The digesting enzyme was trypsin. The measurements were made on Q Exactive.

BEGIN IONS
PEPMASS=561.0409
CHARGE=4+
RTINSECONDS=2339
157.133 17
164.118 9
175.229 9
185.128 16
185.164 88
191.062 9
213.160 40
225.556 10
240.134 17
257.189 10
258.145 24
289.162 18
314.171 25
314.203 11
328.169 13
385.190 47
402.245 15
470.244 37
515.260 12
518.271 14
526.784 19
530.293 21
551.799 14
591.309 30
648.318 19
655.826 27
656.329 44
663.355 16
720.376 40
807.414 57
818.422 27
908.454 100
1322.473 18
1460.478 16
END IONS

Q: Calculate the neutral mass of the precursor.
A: The neutral mass is 2240.134 Da, from (m/z − 1.00728) × 4.

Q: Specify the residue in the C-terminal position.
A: K, that is, lysine.

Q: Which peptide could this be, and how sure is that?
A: RPYTHNLGLEEIGIEKDEK (90%)

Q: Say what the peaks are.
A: 648.318 is y_5; 818.422 is y_7; 518.271 is b_4; 328.169 is b_5++; 385.190 is b_6++; 470.244 is b_8++; 526.784 is b_9++; 591.309 is b_10++; 655.826 is b_11++; 258.145 is y_2-H2O
Likely co-fragmented peptide: VLTSGFNLGGR, charge 2, m/z 560.81; its peaks: 213.160 is b_2; 289.162 is y_3; 402.245 is y_4; 663.355 is y_6; 720.376 is y_7; 807.414 is y_8; 908.454 is y_9